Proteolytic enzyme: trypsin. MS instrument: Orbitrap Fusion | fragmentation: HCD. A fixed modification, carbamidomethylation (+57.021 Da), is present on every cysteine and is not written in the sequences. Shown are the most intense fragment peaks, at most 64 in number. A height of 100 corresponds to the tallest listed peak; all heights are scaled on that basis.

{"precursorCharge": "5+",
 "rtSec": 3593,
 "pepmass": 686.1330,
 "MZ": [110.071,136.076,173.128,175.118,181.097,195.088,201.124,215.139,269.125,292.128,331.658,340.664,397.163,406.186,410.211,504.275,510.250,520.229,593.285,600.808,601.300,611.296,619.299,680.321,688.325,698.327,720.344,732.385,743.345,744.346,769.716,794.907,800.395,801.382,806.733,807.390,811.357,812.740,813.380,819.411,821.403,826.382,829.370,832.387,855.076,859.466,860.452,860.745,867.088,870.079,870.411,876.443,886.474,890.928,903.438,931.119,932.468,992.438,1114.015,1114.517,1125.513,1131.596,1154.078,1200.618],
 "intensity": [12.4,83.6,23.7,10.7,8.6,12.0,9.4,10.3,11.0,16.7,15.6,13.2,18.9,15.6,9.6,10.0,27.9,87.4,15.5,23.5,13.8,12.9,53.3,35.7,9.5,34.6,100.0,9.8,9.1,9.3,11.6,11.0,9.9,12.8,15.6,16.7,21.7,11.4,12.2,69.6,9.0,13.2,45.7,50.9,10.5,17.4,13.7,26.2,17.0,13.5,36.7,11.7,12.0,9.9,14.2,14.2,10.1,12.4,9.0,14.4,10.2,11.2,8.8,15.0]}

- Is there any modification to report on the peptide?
  No, none.

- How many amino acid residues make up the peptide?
  A total of 30 residues.

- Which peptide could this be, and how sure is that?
  HGMALTSMYQNSNIQIHHYPNGIVTVNCAR (almost certain)

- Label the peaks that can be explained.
  Imm-H 110.07, Imm-Y 136.08, internal VT-CO 173.13, y1 175.12, b2 195.09, internal VT 201.12, internal LT 215.14, internal PNG 269.13, internal YQ 292.13, b7-H2O++ 340.66, b4 397.16, y3 406.19, y7++ 410.21, b5 510.25, y4 520.23, b6-H2O 593.29, y11++ 600.81, b6 611.30, y5 619.30, b7-H2O 680.32, b7 698.33, y6 720.34, y20+++ 769.72, b8-H2O 811.36, b21+++ 813.38, y7 819.41, b8 829.37, b22+++ 832.39, b23+++ 870.08, b23+++ isotope 870.41, b9 992.44, b19++ 1114.02, b19++ isotope 1114.52, y20++ 1154.08, y11 1200.62

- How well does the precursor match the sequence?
  The calculated value is m/z 686.1309, and the resulting error is +3.1 ppm.

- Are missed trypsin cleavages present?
  Zero missed sites.